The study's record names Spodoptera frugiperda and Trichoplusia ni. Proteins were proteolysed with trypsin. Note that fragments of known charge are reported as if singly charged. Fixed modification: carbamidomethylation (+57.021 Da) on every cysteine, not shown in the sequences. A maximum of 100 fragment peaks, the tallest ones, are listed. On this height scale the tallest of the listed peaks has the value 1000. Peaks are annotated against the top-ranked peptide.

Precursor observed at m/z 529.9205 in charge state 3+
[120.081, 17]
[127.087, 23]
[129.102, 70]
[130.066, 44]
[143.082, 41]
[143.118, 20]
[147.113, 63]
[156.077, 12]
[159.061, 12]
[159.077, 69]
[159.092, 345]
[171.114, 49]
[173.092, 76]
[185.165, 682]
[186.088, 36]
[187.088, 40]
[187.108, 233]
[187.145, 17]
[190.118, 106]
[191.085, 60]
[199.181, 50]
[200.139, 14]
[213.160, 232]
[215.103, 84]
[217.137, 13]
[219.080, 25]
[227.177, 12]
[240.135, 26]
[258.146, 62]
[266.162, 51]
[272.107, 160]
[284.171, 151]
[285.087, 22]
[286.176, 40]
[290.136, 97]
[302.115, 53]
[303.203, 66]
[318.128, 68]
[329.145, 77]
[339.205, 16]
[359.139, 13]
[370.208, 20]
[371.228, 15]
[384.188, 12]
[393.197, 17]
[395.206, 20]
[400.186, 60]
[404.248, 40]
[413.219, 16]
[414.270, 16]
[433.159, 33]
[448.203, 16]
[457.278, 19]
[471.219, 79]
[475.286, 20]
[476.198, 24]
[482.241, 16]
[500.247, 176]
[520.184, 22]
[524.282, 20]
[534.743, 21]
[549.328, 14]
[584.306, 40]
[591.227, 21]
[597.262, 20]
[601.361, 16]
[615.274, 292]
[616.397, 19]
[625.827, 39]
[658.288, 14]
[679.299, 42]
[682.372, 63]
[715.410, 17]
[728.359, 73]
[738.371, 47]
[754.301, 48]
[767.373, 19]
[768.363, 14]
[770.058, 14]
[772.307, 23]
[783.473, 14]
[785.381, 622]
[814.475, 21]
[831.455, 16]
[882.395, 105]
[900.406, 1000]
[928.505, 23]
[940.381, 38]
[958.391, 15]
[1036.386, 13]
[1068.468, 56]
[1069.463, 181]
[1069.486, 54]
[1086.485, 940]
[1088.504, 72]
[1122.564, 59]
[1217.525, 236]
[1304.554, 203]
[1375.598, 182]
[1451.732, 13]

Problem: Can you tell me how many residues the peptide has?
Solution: 14 residues long.

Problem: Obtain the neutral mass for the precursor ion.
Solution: 1586.740 Da, calculated as (m/z − 1.00728) × 3.

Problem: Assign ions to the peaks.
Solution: y1-H2O = 129.102 | internal-VA-CO = 143.118 | y1 = 147.113 | internal-AS = 159.077 | imm. W = 159.092 | internal-VA = 171.114 | a2 = 185.165 | internal-SM-CO = 191.085 | b2 = 213.160 | internal-SM = 219.080 | internal-VAS-H2O = 240.135 | internal-VAS = 258.146 | y2-H2O = 266.162 | y2 = 284.171 | internal-WD = 302.115 | internal-MW = 318.128 | b4 = 371.228 | y7-H2O^2+ = 384.188 | y7^2+ = 393.197 | y3-H2O = 395.206 | y3 = 413.219 | internal-ASMW = 476.198 | y4-H2O = 482.241 | y4 = 500.247 | internal-SMWD = 520.184 | y9-H2O^2+ = 534.743 | y5-H2O = 597.262 | y5 = 615.274 | y12-H2O^2+ = 679.299 | y6 = 728.359 | y7-H2O = 767.373 | y7 = 785.381 | y8-H2O = 882.395 | y8 = 900.406 | y9-H2O = 1068.468 | y9-NH3 = 1069.463 | y9 = 1086.485 | b10 = 1088.504 | y10 = 1217.525 | y11 = 1304.554 | y12 = 1375.598

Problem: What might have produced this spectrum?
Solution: IVASMWDGLDSEHK (prob. 0.99)

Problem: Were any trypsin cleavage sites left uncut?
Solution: There are none.